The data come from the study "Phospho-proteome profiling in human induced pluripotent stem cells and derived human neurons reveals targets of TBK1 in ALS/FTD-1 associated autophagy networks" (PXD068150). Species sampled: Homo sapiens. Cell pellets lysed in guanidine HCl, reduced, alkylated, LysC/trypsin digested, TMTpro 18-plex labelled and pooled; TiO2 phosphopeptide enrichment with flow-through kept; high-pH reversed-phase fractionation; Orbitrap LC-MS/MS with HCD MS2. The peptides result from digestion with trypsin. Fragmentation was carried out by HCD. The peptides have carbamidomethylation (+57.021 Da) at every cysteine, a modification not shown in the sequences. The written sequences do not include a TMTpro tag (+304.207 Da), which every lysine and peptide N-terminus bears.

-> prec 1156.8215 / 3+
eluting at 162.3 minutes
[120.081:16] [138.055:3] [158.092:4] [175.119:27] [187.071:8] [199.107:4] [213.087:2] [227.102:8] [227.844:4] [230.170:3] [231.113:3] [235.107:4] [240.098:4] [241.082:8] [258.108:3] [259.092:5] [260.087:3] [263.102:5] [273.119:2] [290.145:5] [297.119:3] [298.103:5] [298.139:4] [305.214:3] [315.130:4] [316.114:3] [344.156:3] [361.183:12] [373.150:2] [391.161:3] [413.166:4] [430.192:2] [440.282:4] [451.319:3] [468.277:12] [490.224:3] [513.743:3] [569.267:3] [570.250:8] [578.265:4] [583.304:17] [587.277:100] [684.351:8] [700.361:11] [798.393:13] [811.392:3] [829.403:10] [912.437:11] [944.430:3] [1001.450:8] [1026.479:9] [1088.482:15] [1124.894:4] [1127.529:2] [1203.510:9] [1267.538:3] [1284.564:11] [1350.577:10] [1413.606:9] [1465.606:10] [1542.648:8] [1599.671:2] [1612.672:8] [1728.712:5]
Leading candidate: YDTNNNEEEEGEQFDFDSGDEIPEADR [99%]
PTMs: only the fixed ones | Calculated mass: 3467.4358 Da | Mass error: +2.0 ppm | Matched intensity: 93% | Bond coverage: 25 of 26 | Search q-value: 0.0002 | Organism: Homo sapiens | Observed mass: 3467.443 Da
Labelled peaks: 120.081: Imm-F, 158.092: y1-NH3, 175.119: y1, 187.071: internal-EG, 199.107: internal-PE-CO, 227.102: internal-PE, 235.107: internal-FD-CO, 240.098: internal-EQ-H2O, 241.082: internal-EE-H2O, 258.108: internal-EQ, 259.092: internal-EE, 260.087: internal-DSG, 263.102: internal-FD, 273.119: y2-NH3, 290.145: y2, 297.119: internal-GEQ-H2O, 298.103: internal-EEG-H2O, 298.139: internal-PEA, 305.214: whole tag, 315.130: internal-GEQ, 316.114: internal-EEG, 344.156: y3-NH3, 361.183: y3, 391.161: internal-QFD, 413.166: internal-PEAD, 440.282: a1, 468.277: b1, 490.224: y4, 569.267: y5-H2O, 570.250: y5-NH3, 583.304: b2, 587.277: y5, 684.351: b3, 700.361: y6, 798.393: b4, 811.392: y7-H2O, 829.403: y7, 912.437: b5, 944.430: y8, 1001.450: y9, 1026.479: b6, 1088.482: y10, 1203.510: y11, 1267.538: b8-NH3, 1284.564: b8, 1350.577: y12, 1413.606: b9, 1465.606: y13, 1542.648: b10, 1599.671: b11, 1612.672: y14, 1728.712: b12